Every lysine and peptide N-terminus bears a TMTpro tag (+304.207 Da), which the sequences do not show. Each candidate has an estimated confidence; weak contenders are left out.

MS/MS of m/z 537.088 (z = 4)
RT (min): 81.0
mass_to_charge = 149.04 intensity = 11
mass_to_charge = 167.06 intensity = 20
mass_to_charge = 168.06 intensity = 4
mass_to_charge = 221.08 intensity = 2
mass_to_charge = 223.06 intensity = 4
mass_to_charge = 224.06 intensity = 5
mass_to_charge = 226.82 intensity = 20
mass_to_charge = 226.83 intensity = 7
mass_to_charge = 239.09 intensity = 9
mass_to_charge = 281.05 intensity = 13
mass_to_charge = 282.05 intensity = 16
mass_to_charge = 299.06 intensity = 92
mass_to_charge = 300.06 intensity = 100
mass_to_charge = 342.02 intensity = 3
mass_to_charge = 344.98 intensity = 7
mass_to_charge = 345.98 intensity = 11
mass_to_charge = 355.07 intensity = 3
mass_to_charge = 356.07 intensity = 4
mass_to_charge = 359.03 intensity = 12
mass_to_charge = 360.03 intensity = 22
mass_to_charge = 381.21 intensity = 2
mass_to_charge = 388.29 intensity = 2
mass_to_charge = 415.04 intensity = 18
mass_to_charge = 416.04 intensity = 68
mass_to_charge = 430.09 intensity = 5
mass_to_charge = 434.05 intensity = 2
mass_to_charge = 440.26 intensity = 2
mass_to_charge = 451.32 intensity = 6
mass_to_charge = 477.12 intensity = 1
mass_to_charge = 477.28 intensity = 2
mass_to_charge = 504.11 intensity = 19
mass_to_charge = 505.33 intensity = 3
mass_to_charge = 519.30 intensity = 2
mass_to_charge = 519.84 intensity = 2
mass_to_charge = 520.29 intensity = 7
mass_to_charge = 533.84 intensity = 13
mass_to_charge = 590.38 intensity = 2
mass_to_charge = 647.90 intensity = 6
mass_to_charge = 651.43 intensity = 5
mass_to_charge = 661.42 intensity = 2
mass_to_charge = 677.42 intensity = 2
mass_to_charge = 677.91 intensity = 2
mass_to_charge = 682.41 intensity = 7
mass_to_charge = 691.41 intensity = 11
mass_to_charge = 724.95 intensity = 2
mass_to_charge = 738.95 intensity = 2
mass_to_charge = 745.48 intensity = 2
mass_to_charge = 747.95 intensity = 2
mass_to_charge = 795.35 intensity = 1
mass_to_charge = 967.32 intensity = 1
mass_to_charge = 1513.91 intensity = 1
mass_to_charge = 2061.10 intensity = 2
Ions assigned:
533.84 b4 2+
691.41 b7 2+
682.41 b7-H2O 2+
647.90 b6 2+
451.32 y1
651.43 y3
505.33 b2
747.95 b8 2+
590.38 b5 2+
738.95 b8-H2O 2+
Putative peptide: SIEKLDSILSK
Confidence in the match: 0.90
Modifications: only the fixed ones
Elemental formula: C78[13C]21H172N16[15N]6O28
Calculated monoisotopic mass: 2144.3238 Da
Share of listed intensity explained: 10%
Cleavages seen: 7 of 10
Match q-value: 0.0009
Organism: Bdellovibrio bacteriovorus
Observed mass: 2144.323 Da
Order not shown by the fragments: S1-I2, E3-K4, L9-S10

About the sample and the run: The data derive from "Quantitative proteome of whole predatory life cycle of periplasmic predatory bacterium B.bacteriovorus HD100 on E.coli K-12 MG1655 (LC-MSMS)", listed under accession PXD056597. The origin of the sample is Bdellovibrio bacteriovorus HD100. Conditions of this sample: strain: HD100 and K-12 MG1655; material: cell pellet; genotype: wild type; medium: Ca/HEPES buffer. The protease here was trypsin. Measurements were performed with Orbitrap Fusion Lumos as the instrument.